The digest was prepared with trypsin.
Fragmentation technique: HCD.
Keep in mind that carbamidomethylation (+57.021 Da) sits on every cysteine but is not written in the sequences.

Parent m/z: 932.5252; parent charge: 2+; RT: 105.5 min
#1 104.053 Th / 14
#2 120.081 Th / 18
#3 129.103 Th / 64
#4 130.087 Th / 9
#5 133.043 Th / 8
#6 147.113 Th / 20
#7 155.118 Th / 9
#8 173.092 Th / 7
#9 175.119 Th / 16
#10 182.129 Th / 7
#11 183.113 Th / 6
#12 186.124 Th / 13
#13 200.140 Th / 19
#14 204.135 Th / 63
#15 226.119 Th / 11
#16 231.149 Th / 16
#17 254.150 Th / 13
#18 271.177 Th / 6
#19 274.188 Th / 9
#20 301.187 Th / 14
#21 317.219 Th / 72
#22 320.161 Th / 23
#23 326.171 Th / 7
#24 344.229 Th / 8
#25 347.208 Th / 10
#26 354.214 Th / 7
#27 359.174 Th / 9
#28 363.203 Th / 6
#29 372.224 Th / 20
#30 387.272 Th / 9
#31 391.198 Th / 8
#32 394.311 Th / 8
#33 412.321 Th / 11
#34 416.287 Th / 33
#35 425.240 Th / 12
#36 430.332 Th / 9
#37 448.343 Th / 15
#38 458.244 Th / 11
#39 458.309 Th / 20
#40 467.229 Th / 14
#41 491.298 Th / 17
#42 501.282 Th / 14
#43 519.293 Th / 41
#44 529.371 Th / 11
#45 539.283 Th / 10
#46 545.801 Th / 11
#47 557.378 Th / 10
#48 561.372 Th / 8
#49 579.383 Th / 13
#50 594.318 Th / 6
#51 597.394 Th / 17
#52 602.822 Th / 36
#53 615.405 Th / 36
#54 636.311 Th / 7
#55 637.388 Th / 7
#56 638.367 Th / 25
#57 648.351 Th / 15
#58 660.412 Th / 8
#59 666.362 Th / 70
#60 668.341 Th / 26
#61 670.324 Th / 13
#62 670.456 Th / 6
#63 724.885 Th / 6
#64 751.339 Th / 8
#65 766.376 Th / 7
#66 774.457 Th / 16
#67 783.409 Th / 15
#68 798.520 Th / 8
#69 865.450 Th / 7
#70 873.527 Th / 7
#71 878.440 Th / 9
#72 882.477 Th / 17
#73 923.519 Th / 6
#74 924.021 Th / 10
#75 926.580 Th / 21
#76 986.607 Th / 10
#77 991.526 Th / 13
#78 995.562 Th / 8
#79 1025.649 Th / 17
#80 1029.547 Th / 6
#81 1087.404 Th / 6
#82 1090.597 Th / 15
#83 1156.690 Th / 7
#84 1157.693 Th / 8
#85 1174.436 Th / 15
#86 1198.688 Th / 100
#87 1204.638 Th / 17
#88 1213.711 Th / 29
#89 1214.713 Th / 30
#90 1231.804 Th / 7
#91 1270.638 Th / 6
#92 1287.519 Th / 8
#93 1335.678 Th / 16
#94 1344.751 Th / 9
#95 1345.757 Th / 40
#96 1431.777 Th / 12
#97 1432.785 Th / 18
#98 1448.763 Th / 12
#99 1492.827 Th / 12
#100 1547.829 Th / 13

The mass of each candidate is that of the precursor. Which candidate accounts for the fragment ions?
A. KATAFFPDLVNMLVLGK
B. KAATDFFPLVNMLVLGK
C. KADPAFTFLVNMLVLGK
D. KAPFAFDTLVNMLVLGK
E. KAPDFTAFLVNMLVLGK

A: KATAFFPDLVNMLVLGK. Number of matched b and y ions: 28 for A, 24 for B, 21 for C, 21 for D and 21 for E.

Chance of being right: 99%
Explained peaks: {"Imm-M": 104.053, "Imm-F": 120.081, "y1-H2O": 129.103, "y1-NH3": 130.087, "y1": 147.113, "internal-AT": 173.092, "b2-H2O": 182.129, "b2-NH3": 183.113, "y2-H2O": 186.124, "b2": 200.140, "y2": 204.135, "b3": 301.187, "y3": 317.219, "internal-TAF": 320.161, "internal-PDL": 326.171, "a4": 344.229, "b4-H2O": 354.214, "internal-NML": 359.174, "b4": 372.224, "internal-ATAF": 391.198, "y4": 416.287, "internal-PDLV": 425.240, "internal-LVNM": 458.244, "internal-TAFF": 467.229, "a5": 491.298, "b5-H2O": 501.282, "b5": 519.293, "y5": 529.371, "internal-PDLVN": 539.283, "b10++": 545.801, "b11++": 602.822, "a6": 638.367, "b6-H2O": 648.351, "y6": 660.412, "b6": 666.362, "b12++": 668.341, "internal-PDLVNM": 670.324, "b13++": 724.885, "y7": 774.457, "y8": 873.527, "b8": 878.440, "parent-H2O++": 923.519, "parent-H2O++ 13C": 924.021, "y9": 986.607, "b9": 991.526, "b10": 1090.597, "y11": 1198.688, "b11": 1204.638, "b12": 1335.678, "y12": 1345.757, "b13": 1448.763, "y13": 1492.827, "b14": 1547.829}